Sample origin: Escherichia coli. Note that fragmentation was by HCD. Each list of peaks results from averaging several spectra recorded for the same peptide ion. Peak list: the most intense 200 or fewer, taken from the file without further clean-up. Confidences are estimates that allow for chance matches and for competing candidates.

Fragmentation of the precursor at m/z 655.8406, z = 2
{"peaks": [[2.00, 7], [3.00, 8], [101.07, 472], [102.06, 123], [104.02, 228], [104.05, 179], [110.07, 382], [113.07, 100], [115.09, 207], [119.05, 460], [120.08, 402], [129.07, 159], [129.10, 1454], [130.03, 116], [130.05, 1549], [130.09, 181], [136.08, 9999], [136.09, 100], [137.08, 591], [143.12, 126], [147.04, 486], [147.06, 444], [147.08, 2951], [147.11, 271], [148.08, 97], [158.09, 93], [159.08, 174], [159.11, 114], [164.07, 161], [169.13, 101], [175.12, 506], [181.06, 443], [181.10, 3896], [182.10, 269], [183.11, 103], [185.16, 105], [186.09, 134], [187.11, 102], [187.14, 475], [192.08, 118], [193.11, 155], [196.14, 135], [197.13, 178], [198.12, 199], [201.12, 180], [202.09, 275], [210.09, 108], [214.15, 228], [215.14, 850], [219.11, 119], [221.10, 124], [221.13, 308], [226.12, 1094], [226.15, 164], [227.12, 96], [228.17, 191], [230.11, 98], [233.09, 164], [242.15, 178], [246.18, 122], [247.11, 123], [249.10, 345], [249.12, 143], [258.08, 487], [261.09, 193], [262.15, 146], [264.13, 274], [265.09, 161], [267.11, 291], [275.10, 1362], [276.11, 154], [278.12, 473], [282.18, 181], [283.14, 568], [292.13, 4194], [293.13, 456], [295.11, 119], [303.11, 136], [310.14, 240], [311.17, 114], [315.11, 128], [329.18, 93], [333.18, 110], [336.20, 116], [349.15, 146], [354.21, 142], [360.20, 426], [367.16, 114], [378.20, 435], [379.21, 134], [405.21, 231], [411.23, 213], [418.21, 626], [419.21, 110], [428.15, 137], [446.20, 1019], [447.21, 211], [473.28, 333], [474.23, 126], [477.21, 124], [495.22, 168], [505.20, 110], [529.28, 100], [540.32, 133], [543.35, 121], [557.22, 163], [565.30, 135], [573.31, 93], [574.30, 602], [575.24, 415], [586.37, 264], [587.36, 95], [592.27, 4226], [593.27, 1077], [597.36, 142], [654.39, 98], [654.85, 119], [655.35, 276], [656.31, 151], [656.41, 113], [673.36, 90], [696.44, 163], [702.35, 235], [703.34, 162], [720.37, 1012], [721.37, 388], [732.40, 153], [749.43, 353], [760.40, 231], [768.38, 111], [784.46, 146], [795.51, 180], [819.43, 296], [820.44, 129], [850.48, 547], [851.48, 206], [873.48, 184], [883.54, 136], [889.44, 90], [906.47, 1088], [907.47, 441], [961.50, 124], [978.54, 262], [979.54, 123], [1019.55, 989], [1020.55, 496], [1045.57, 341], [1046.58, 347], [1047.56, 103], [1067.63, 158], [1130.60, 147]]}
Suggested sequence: YQISVKPQGYQ - very high
Chemical formula: C60H91N15O18
Backbone bonds with an ion: 9 of 10
Source protein: Outer membrane protein assembly factor BamC (bamC, P0A903)
Position in protein: 161-171
Stretches of unproven order: Y1-Q2
Peak annotations: y(1) 147.08 | y(2) 310.14 | y(3) 367.16 | y(4) 495.22 | y(5) 592.27 | y(6) 720.37 | y(7) 819.43 | y(8) 906.47 | y(9) 1019.55 | b(2) 292.13 | b(3) 405.21 | y(1)-H2O 129.07 | y(1)-NH3 130.05 | y(3)-H2O 349.15 | y(4)-H2O 477.21 | y(6)-NH3 703.34 | y(8)-NH3 889.44 | y(10)-H2O++ 565.30 | b(2)-NH3 275.10 | b(4)-H2O 474.23 | b(5)-H2O 573.31 | a(2) 264.13 | QG-CO internal 158.09 | SV-CO internal 159.11 | IS-H2O internal 183.11 | QG internal 186.09 | SV internal 187.11 | PQ-CO internal 198.12 | IS internal 201.12 | QI-CO internal 214.15 | PQ internal 226.12 | KP internal 226.15 | VK internal 228.17 | QI internal 242.15 | PQG internal 283.14 | QIS-H2O internal 311.17 | QIS internal 329.18 | KPQ internal 354.21 | KPQG internal 411.23 | PQGY internal 446.20 | Imm-Q 101.07 | Imm-Y 136.08 | Imm-Y M+1 137.08 | y(1) M+1 148.08 | PQ internal M+1 227.12 | b(2)-NH3 M+1 276.11 | b(2) M+1 293.13 | PQGY internal M+1 447.21 | y(5) M+1 593.27 | y(6) M+1 721.37 | y(7) M+1 820.44 | y(8) M+1 907.47 | y(9) M+1 1020.55